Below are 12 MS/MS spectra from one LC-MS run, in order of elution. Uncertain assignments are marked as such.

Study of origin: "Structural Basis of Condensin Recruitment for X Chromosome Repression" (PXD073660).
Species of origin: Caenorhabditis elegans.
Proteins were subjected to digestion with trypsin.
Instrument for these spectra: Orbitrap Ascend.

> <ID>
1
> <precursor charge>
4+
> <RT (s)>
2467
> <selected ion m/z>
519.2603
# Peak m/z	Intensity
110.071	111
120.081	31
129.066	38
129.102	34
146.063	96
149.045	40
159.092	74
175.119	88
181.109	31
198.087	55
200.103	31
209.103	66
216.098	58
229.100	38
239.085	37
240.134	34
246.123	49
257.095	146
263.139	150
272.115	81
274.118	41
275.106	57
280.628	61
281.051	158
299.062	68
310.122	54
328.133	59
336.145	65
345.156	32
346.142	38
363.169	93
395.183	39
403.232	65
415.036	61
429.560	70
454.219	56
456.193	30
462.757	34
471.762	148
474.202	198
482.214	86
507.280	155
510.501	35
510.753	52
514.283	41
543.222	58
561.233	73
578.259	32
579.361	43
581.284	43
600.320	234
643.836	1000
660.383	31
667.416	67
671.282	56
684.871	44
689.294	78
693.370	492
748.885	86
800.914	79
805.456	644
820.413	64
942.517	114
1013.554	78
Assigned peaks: y1 = 175.119, y4 = 579.361, y6 = 805.456, y6^2 = 403.232, y7 = 942.517, y7^2 = 471.762, y8 = 1013.554, y8^2 = 507.280, y9^2 = 600.320, y10^2 = 643.836, y10^3 = 429.560, y11^2 = 693.370, y13^2 = 800.914, b2 = 275.106, b3 = 346.142, b4 = 474.202, b5 = 561.233, b6 = 689.294, y7-18^2 = 462.757, y12-17^2 = 748.885, b2-18 = 257.095, b3-18 = 328.133, b4-18 = 456.193, b5-18 = 543.222, b6-18 = 671.282, a1 = 146.063, internal AH-28 = 181.109, internal QS-18 = 198.087, internal AQ = 200.103, internal AH = 209.103, internal QS = 216.098, internal SW-28 = 246.123, internal SW = 274.118, internal SWA = 345.156, internal WAH = 395.183, internal SWAH = 482.214, immonium H = 110.071, immonium W = 159.092
Possible peptides: {"[+26.0157]-M[+15.9949]TAQSQVSWAHPEYIKR": "moderate, 80%", "something unlisted": "very low, 20%"}

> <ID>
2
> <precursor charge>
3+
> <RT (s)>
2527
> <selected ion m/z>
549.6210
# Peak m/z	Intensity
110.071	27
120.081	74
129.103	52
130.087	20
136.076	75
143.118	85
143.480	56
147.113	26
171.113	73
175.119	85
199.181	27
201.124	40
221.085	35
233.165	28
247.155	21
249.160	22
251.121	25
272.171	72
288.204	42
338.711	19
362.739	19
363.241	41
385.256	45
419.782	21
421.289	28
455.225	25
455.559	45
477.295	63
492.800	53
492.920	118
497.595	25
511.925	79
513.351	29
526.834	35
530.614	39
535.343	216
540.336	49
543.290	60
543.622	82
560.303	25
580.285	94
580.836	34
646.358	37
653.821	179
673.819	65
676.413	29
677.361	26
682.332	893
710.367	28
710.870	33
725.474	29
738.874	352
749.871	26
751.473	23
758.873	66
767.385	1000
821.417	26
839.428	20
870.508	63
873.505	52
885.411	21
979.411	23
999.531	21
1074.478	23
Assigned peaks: y1 = 175.119, y2 = 272.171, y3 = 385.256, y4 = 513.351, y5 = 676.413, y5^2 = 338.711, y7 = 999.531, y8^2 = 580.285, y9^2 = 653.821, y10^2 = 682.332, y10^3 = 455.225, y11^2 = 738.874, y11^3 = 492.920, y12^2 = 767.385, y12^3 = 511.925, b2 = 171.113, y10-17^2 = 673.819, y12-17^2 = 758.873, a2 = 143.118, precursor-18^3 = 543.622, immonium H = 110.071, immonium F = 120.081, immonium Y = 136.076
Possible peptides: {"IGIGFC[+57.0215]H[+57.0215]EYKLPR": "low, 55%", "IGIGFC[+57.0215]HE[+57.0215]YKLPR": "very low, 20%", "something unlisted": "very low, 25%"}
Localization is not certain.

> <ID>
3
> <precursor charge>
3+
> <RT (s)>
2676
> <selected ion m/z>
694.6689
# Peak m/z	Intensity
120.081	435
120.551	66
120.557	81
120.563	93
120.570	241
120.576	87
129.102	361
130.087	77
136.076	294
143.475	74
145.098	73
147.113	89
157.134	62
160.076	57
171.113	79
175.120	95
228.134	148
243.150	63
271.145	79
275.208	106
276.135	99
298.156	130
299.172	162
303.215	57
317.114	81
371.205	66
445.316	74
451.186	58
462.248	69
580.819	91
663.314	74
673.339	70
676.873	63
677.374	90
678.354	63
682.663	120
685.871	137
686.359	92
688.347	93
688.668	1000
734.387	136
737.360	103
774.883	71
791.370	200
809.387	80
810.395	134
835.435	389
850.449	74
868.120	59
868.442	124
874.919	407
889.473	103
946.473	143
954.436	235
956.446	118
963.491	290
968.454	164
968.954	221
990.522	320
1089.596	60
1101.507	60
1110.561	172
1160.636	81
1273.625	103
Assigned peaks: y1 = 147.113, y2 = 275.208, y4 = 445.316, y6 = 734.387, y7 = 835.435, y8 = 963.491, y9 = 1110.561, y10 = 1273.625, y12^2 = 774.883, y13^2 = 810.395, y14^2 = 874.919, y15^2 = 956.446, b1 = 171.113, b6 = 809.387, b15^2 = 968.454, y1-18 = 129.102, y1-17 = 130.087, y8-17 = 946.473, b5-18 = 663.314, b6-18 = 791.370, b7-18 = 954.436, b8-18 = 1101.507, precursor-18^3 = 688.668, internal FQ = 276.135, immonium F = 120.081, immonium Y = 136.076, b15^2 iso1 = 968.954
Possible peptides: {"[+42.0106]-KYEAFQYFQTC[+57.0215]EAVKK": "high, 90%"}
Mods: acetylation on the N-terminus and carbamidomethylation on C11
Precursor error: -3.8 ppm
Backbone bonds with an ion: 12 of 15

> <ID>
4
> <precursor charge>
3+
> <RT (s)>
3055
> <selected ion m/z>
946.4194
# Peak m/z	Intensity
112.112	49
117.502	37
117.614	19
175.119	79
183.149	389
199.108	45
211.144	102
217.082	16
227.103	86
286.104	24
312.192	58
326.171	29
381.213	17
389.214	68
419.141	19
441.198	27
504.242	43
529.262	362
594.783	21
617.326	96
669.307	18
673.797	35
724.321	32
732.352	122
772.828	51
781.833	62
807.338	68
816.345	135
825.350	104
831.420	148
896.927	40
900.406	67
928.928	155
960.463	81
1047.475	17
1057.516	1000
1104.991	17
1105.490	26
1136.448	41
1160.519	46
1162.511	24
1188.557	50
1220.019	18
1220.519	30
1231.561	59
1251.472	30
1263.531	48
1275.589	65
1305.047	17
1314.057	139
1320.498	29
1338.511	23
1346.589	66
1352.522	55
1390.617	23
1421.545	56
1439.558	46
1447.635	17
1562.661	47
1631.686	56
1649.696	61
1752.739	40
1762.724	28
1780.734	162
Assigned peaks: y1 = 175.119, y3 = 389.214, y4 = 504.242, y5 = 617.326, y6 = 732.352, y7 = 831.420, y8 = 960.463, y9 = 1057.516, y9^2 = 529.262, y10 = 1188.557, y10^2 = 594.783, y11 = 1275.589, y12 = 1390.617, y18^2 = 1047.475, y19^2 = 1104.991, y20^2 = 1162.511, y21^2 = 1220.019, y22^2 = 1263.531, y23^2 = 1314.057, b2 = 211.144, b3 = 312.192, b8 = 900.406, b10 = 1160.519, b11 = 1231.561, b12 = 1346.589, b12^2 = 673.797, b13 = 1447.635, b13^2 = 724.321, b14 = 1562.661, b14^2 = 781.833, b15 = 1649.696, b15^2 = 825.350, b16 = 1780.734, y23-18^2 = 1305.047, b4-18 = 381.213, b14-18^2 = 772.828, b15-18 = 1631.686, b15-18^2 = 816.345, b16-18 = 1762.724, a2 = 183.149, a16 = 1752.739, internal PE-28 = 199.108, internal DT = 217.082, internal PE = 227.103, internal PEV = 326.171, internal TSDD = 419.141, internal PEVD = 441.198, internal PEVDLD = 669.307, y19^2 iso1 = 1105.490, y21^2 iso1 = 1220.519
Possible peptides: {"[+26.0157]-ALTSDDDRPYADTDSMPEVDLDVDR": "low, 60%", "something unlisted": "low, 40%"}

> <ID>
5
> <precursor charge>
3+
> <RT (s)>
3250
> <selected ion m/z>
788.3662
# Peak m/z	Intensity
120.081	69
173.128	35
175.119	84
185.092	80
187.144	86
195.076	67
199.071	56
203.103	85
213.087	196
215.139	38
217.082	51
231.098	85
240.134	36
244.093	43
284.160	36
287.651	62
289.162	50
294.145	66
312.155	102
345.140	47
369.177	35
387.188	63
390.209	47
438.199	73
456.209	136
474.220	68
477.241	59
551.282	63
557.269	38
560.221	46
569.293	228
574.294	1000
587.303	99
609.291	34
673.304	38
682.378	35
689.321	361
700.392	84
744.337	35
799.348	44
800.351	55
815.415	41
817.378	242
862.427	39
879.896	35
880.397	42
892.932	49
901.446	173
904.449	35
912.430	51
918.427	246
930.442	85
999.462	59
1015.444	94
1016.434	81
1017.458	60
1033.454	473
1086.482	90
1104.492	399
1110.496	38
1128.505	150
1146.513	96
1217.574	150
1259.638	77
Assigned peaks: y1 = 175.119, y2 = 289.162, y3 = 390.209, y4 = 477.241, y5 = 574.294, y5^2 = 287.651, y6 = 689.321, y7 = 817.378, y8 = 918.427, y9 = 1033.454, y10 = 1104.492, y11 = 1217.574, y11^2 = 609.291, b2 = 231.098, b4 = 387.188, b5 = 474.220, b6 = 587.303, b7 = 700.392, b8 = 815.415, b9 = 930.442, b11 = 1146.513, y5-17 = 557.269, y7-17 = 800.351, y9-18 = 1015.444, y9-17 = 1016.434, y10-18 = 1086.482, y16-18^2 = 879.896, b2-18 = 213.087, b3-18 = 312.155, b4-18 = 369.177, b5-18 = 456.209, b6-18 = 569.293, b7-18 = 682.378, b9-18 = 912.430, b10-18 = 999.462, b11-18 = 1128.505, a2 = 203.103, internal PS = 185.092, internal SE-18 = 199.071, internal SE = 217.082, internal QD = 244.093, internal DTQ = 345.140, y16-18^2 iso1 = 880.397
Possible peptides: {"[+42.0106]-STVGSILDDSELADTQDPSTNR": "high, 85%", "something unlisted": "very low, 15%"}
Mods: acetylation on the N-terminus
Precursor error: -0.2 ppm
Backbone bonds with an ion: 18 of 21

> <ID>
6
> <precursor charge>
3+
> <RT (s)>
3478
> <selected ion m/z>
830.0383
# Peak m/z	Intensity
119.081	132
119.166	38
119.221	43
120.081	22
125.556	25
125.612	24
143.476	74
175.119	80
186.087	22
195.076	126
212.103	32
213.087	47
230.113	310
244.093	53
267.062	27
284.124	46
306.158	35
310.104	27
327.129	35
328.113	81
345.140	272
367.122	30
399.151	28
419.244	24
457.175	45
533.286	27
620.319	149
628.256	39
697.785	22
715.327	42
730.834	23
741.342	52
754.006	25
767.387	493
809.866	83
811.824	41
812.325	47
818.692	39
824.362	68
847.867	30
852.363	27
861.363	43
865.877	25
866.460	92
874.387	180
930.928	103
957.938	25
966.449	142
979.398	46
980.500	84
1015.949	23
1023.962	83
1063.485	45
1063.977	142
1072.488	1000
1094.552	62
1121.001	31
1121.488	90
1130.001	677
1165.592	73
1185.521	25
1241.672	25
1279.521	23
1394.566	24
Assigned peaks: no assignments
Possible peptides: no peptide assigned

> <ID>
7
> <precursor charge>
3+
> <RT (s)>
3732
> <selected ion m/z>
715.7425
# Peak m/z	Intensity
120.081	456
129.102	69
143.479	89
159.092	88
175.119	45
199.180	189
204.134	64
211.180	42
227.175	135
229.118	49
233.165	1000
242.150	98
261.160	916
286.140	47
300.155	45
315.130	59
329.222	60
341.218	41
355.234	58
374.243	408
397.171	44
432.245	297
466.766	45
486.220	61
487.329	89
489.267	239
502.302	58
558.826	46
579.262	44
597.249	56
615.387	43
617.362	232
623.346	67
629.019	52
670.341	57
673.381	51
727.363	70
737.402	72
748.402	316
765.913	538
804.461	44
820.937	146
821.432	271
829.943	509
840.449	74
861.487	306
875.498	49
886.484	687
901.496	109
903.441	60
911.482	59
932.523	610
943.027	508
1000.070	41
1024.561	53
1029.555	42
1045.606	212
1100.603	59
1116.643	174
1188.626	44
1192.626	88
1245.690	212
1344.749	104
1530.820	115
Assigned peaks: y4 = 432.245, y5 = 617.362, y6 = 748.402, y7 = 861.487, y8 = 932.523, y8^2 = 466.766, y9 = 1045.606, y10 = 1116.643, y10^2 = 558.826, y11 = 1245.690, y11^2 = 623.346, y12 = 1344.749, y13^2 = 737.402, y14 = 1530.820, y14^2 = 765.913, y15^2 = 829.943, y16^2 = 886.484, y17^2 = 943.027, y17^3 = 629.019, b2 = 261.160, b3 = 374.243, b4 = 487.329, b5 = 615.387, b9 = 1029.555, b10 = 1100.603, y1-18 = 129.102, y15-18^2 = 820.937, y15-17^2 = 821.432, a2 = 233.165, internal LI-28 = 199.180, internal LI = 227.175, internal EV = 229.118, internal LQ = 242.150, internal GEV = 286.140, internal VEA = 300.155, internal QGE = 315.130, internal ILQ = 355.234, immonium F = 120.081
Possible peptides: {"FLILQGEVEAIALMK[+57.0215]PTSK": "very low, 30%", "FLILQGEVEAIALMKPTSK[+57.0215]": "very low, 10%", "something unlisted": "low, 60%"}
Localization is not certain.

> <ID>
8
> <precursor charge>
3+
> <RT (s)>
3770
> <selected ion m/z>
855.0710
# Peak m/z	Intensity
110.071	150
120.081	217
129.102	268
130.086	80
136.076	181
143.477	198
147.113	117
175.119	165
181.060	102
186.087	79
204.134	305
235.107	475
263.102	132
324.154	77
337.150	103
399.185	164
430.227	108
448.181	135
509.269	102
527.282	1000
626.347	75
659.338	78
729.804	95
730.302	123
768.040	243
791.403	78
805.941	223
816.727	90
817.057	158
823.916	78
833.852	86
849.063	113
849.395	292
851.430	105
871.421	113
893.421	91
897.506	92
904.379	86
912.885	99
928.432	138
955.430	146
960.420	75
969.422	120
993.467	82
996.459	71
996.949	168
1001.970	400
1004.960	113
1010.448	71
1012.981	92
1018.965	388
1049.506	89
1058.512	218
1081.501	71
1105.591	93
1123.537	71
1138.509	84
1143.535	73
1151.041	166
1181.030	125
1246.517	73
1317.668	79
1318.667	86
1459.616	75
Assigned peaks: no assignments
Possible peptides: unidentified

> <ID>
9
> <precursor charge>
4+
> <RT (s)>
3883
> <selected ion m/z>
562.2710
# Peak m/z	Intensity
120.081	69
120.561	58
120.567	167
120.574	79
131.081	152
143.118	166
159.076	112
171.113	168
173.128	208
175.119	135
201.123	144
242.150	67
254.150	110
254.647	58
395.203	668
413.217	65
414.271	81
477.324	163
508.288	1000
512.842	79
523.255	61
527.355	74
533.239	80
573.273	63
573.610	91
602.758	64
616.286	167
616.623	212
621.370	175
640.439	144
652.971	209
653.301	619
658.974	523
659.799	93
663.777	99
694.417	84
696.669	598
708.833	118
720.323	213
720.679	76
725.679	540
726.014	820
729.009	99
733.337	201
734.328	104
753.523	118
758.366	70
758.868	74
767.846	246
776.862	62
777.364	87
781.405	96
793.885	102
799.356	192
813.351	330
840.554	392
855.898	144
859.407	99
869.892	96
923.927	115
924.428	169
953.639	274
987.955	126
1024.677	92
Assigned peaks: y1 = 175.119, y3 = 395.203, y4 = 508.288, y4^2 = 254.647, y5 = 621.370, y6 = 781.405, y10^2 = 602.758, y12^2 = 708.833, y13^2 = 758.366, y14^2 = 793.885, y15^2 = 859.407, y16^2 = 923.927, y17^2 = 987.955, b2 = 159.076, b3-18 = 254.150, a2 = 131.081, y13^2 iso1 = 758.868, y16^2 iso1 = 924.428
Possible peptides: {"ASIQEMAVVLEGAQC[+57.0215]IIGYR with a calcium ion in place of two protons (+37.947 Da) (unlocalised)": "high, 90%"}

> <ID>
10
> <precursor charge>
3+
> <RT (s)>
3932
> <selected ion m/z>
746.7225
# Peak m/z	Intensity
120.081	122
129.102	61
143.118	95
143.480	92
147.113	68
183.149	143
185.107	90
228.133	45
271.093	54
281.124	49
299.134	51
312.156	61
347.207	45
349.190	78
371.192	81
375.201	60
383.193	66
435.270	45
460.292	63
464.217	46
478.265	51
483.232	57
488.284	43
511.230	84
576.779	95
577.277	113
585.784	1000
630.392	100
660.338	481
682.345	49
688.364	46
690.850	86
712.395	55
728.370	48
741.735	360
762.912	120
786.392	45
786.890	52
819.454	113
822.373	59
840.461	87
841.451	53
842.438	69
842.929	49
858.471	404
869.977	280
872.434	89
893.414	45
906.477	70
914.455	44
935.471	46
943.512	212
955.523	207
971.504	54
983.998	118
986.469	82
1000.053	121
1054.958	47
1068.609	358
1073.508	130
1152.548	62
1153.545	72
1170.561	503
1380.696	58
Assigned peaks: no assignments
Possible peptides: unassigned

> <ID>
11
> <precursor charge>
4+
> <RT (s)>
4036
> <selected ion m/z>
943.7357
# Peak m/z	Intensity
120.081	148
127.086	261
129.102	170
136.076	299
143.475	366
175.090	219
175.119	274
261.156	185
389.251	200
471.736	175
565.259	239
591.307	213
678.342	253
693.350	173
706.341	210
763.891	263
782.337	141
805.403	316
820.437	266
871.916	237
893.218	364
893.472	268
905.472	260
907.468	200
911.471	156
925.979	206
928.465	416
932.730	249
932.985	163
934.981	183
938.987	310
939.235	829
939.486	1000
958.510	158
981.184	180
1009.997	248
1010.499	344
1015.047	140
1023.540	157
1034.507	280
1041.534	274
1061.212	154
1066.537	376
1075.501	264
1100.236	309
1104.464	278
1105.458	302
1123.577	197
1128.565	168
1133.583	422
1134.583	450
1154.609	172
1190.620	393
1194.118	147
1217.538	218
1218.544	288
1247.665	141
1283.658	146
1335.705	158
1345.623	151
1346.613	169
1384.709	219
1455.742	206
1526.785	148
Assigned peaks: y2 = 261.156, y3 = 389.251, y5 = 591.307, y6 = 706.341, y7 = 805.403, y8^2 = 471.736, y9 = 1041.534, y10 = 1154.609, y11 = 1283.658, y12 = 1384.709, y13 = 1455.742, y14 = 1526.785, y14^2 = 763.891, y15^2 = 820.437, y17^2 = 958.510, y18^2 = 1015.047, y27^3 = 1023.540, y29^3 = 1100.236, b13^2 = 693.350, b16^2 = 871.916, b17^2 = 928.465, b18^2 = 1009.997, b19^2 = 1066.537, b22^2 = 1194.118, y1-18 = 129.102, a2 = 175.090, precursor-18^4 = 938.987, precursor-17^4 = 939.235, immonium Y = 136.076, precursor-17^4 iso1 = 939.486, b18^2 iso1 = 1010.499
Possible peptides: {"AMNGVTEKDRPSVEEVIYLLAATELVHVDSDKNK selected as M+1": "very high, 99%"}
Mods: none
Backbone bonds with an ion: 19 of 33

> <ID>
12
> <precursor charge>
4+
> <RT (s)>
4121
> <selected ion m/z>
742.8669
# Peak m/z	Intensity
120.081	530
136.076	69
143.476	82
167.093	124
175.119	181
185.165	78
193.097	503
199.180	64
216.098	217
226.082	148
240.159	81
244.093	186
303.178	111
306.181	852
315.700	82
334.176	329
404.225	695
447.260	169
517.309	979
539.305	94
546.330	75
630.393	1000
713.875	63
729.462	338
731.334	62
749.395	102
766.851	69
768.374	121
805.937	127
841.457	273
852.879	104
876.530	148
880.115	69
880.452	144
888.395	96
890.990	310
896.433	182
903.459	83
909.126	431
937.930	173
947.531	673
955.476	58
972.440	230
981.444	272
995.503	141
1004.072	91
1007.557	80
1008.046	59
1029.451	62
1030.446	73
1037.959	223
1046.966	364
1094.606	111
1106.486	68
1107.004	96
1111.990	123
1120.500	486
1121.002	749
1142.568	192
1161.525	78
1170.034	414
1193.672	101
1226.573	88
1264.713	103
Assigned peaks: y1 = 175.119, y2 = 303.178, y3 = 404.225, y4 = 517.309, y5 = 630.393, y5^2 = 315.700, y6 = 729.462, y7 = 876.530, y9 = 1094.606, y10 = 1193.672, y11 = 1264.713, y23^3 = 880.115, y24^3 = 909.126, b2 = 244.093, b15^2 = 852.879, b16^2 = 888.395, b17^2 = 937.930, b18^2 = 981.444, b19^2 = 1046.966, b20^2 = 1120.500, b21^2 = 1170.034, b22^2 = 1226.573, b2-18 = 226.082, b18-18^2 = 972.440, b19-18^2 = 1037.959, b20-17^2 = 1111.990, b21-17^2 = 1161.525, a2 = 216.098, immonium F = 120.081, y23^3 iso1 = 880.452, b20^2 iso1 = 1121.002
Possible peptides: {"NESGEDH[+57.0215]SVDVELVHAVSMFVILTQR": "very low, 20%", "NESGEDHSVDVELVH[+57.0215]AVSMFVILTQR": "very low, 15%", "NESGEDHSVD[+57.0215]VELVHAVSMFVILTQR": "very low, 10%", "NESGED[+57.0215]HSVDVELVHAVSMFVILTQR": "very low, 10%", "something unlisted": "low, 45%"}
Localization is not certain.